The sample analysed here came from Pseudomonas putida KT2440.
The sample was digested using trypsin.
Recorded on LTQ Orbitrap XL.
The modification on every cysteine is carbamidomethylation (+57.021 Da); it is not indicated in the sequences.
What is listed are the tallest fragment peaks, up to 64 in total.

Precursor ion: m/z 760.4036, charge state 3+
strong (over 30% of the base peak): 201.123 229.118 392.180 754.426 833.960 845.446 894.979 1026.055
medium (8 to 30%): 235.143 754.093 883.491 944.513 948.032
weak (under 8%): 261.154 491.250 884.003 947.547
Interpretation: VEYVVSLDKLGVHDVEHVGGK (confidence 0.90)
Matched intensity: 74% | Backbone bonds with an ion: 5 of 20 | Protein: Phosphoenolpyruvate synthase (ppsA, Q88L53) | Species: Pseudomonas putida | Precursor neutral mass: 2278.189 Da
What each peak is:
y3 261.154
y16^2 845.446
y17^2 894.979
y18^2 944.513
y19^2 1026.055
b2 229.118
b3 392.180
b4 491.250
a2 201.123